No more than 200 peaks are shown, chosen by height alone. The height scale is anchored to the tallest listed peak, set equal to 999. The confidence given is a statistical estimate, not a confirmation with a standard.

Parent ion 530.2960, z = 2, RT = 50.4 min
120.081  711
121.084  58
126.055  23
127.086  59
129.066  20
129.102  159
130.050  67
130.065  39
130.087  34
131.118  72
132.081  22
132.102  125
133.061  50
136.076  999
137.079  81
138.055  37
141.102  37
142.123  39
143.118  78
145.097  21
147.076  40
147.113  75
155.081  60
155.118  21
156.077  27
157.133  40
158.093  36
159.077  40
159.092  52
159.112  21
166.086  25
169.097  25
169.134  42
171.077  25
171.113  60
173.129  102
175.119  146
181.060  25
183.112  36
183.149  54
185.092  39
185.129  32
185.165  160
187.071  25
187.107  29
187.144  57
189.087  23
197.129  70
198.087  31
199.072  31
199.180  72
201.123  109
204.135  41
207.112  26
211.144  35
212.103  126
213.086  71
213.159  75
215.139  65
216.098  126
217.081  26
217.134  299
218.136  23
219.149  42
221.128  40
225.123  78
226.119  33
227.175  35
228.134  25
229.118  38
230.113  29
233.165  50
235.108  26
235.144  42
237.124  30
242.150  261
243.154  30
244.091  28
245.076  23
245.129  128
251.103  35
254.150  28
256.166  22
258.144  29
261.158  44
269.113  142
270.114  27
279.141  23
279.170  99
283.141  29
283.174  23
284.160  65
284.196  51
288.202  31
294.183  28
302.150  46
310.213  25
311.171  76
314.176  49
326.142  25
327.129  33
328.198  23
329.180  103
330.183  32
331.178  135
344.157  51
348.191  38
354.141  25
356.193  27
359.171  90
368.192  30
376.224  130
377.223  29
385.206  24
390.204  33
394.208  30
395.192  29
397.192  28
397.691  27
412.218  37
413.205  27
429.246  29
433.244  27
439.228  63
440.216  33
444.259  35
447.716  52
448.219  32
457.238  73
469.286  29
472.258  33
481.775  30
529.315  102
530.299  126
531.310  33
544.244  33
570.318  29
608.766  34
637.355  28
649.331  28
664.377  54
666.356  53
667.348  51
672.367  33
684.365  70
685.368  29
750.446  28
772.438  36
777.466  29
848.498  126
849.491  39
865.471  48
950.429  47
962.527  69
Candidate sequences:
  IQSQIGGPFL	0.99
Modified residues: none | Theoretical neutral mass: 1058.5760 Da | Matched intensity: 27% | Bonds covered: 8 of 9 | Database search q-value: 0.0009 | Protein: Mitochondrial nicotinamide adenine dinucleotide transporter SLC25A51 (Slc25a51, Q5HZI9) | Location: 240-249 | Termini: one end was not made by the enzyme | Order not fixed by the main ion series: I1-Q2
Peak labels:
imm(F): 120.081
b2: 242.150
y3: 376.224
internal GGP: 212.103
y1: 132.102
b3: 329.180
y2: 279.170
internal GGPF: 359.171
b2-NH3: 225.123
b3-H2O: 311.171
b4: 457.238
b7: 684.365
b4-H2O: 439.228
imm(F) M+1: 121.084
b7-H2O: 666.356
internal QSQ: 344.157
b7-NH3: 667.348
internal GPF: 302.150
y2-H2O: 261.158
b4-NH3: 440.216
b3 M+1: 330.183
b2 M+1: 243.154
b7 M+1: 685.368
y3 M+1: 377.223
b5: 570.318
a4: 429.246
internal QIGG: 356.193
y4: 433.244
internal IGG: 228.134

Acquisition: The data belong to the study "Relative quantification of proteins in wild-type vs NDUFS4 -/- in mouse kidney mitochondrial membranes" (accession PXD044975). The origin of the sample is Mus musculus. Recorded for this sample: material: kidney mitochondrial membranes; genotype: wild type; health: healthy; time: age 4-5 weeks. Proteins were cut into peptides with trypsin. How were the spectra acquired? On Q Exactive HF, using HCD.